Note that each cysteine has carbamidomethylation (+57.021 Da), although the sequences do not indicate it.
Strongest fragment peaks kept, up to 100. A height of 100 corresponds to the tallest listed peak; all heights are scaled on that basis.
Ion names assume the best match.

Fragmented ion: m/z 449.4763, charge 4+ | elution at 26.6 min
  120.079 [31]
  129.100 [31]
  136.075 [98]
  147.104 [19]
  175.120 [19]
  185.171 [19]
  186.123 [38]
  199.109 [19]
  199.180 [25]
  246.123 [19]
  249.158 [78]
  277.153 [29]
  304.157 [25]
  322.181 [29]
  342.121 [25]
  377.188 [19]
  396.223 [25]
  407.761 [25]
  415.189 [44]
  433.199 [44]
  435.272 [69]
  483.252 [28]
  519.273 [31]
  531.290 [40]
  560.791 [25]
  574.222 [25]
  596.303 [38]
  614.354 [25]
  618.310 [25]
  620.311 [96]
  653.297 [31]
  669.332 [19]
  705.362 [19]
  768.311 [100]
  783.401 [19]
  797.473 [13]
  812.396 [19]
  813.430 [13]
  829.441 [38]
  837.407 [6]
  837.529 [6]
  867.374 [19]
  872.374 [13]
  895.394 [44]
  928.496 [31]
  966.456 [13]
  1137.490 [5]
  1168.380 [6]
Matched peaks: y1 at 175.120; y2 at 304.157; y3 at 433.199; y5 at 653.297; y6 at 768.311; y7 at 867.374; y8 at 966.456; b6 at 614.354; b8 at 829.441; b9 at 928.496; y3-18 at 415.189; b5-18 at 483.252; immonium Y at 136.075
Peptide call: AKAETITNVVDGYEER
Probability: 99%
Elemental formula: C76H123N21O29
Calculated monoisotopic mass: 1793.8796 Da
Precursor mass error: -1.9 ppm
Matched intensity: 35%
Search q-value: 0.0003
Observed mass: 1793.876 Da

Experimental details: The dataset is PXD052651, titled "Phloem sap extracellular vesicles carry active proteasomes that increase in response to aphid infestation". organism=Cucumis melo var. momordica. Sample details: material: phloem sap extracellular vesicles. Peptides were produced with trypsin as the protease. Acquisition was done on TripleTOF 5600.